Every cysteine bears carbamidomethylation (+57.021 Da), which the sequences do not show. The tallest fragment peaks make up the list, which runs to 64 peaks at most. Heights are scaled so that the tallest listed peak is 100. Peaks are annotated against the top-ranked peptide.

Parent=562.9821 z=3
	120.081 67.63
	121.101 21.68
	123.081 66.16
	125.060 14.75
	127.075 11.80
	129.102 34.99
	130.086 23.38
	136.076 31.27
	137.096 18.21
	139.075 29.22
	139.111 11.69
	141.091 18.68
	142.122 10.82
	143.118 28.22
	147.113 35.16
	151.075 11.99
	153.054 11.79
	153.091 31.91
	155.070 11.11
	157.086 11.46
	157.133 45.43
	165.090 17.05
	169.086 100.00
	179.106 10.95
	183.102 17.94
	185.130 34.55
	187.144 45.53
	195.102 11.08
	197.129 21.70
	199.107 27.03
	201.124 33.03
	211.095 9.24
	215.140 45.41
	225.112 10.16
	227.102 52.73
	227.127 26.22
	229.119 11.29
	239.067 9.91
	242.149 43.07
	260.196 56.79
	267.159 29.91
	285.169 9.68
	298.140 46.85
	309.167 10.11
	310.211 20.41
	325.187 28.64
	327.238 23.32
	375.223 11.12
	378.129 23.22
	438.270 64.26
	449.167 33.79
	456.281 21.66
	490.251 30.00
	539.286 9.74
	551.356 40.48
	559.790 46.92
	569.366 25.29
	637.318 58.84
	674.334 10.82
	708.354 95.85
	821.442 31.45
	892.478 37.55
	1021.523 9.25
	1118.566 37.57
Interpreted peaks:
immonium F 120.081
y1-H2O 129.102
y1-NH3 130.086
y1 147.113
internal IA-CO 157.133
internal IA 185.130
a2 187.144
b2-H2O 197.129
internal PE-CO 199.107
internal DI-CO 201.124
b2 215.140
internal PE 227.102
internal DI 229.119
internal IAG 242.149
y2 260.196
internal PEA 298.140
b3-H2O 310.211
y3 375.223
internal FDD 378.129
b5-H2O 438.270
internal AFDD 449.167
b5 456.281
y4 490.251
b6-H2O 551.356
y10²⁺ 559.790
b6 569.366
y5 637.318
y6 708.354
y7 821.442
y8 892.478
y9 1021.523
y10 1118.566
Plausible peptides:
* LTIAGIPEALAFDDIK (0.99)
Calculated mass: 1685.9240 Da
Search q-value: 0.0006
Observed mass: 1685.924 Da
Termini: one end was not made by the enzyme
Stretches of unproven order: L1-T2, I3-G5

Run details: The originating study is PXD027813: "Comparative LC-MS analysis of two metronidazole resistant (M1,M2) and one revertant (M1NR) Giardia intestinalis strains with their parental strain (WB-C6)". The sample under study is from Giardia lamblia ATCC 50803. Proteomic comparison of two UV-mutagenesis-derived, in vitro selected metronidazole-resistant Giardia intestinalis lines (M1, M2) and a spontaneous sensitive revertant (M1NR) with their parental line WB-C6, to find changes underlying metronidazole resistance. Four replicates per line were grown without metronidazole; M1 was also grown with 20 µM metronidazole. Sample details: material: trophozoite cells; medium: TYI-S-33; strain: WB-C6; genotype: parental, metronidazole sensitive. Digested with trypsin. For these measurements the instrument was Q Exactive Plus and fragmentation was done by HCD.